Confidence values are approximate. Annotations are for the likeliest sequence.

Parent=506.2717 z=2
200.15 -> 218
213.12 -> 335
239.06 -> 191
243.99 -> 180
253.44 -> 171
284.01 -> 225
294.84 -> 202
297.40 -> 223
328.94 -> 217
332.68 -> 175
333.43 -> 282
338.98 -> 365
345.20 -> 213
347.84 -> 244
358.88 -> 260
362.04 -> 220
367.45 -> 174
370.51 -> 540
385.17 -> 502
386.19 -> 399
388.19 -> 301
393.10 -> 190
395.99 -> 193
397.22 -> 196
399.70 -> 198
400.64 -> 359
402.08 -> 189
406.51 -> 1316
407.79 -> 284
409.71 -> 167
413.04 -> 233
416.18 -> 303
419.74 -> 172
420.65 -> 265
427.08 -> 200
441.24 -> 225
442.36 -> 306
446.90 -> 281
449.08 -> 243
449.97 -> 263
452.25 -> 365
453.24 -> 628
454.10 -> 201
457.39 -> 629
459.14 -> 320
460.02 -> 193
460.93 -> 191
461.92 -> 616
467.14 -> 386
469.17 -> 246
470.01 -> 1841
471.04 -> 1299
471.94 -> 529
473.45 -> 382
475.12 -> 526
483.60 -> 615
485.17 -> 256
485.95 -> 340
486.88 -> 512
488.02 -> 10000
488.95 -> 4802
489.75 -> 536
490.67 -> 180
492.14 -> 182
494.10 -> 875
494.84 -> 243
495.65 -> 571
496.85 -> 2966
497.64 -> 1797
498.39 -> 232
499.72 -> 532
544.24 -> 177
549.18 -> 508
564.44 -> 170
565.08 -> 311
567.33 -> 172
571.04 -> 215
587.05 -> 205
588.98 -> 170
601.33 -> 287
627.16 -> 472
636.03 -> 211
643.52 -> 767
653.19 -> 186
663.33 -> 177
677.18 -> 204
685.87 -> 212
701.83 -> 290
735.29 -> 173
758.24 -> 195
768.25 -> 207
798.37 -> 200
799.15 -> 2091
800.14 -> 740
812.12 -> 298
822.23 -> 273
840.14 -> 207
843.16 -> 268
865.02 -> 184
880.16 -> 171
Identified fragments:
  799.15 y7
  800.14 y7 iso1
  213.12 b2
  441.24 b4
Proposed sequence: IVLDPDDPK (confidence 90%)
Mods: none
Error: +0.4 ppm
Explained intensity: 6%
Backbone bonds with an ion: 2 of 8
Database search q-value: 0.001
Protein match: ATP synthase 24 kDa subunit, mitochondrial (KP509_35G045200, A0A8T2QGH5)
Species: Ceratopteris richardii

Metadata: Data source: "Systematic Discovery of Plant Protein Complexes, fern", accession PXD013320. The material is from Ceratopteris richardii. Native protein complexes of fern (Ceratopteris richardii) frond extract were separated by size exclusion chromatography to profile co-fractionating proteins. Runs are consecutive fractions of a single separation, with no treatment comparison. Recorded for this sample: run type: fraction series; material: frond extract; extract: native extract, size exclusion chromatography. Digested with trypsin. Data were collected on Orbitrap Fusion. The fragment scans are low resolution (about ±0.5 m/z).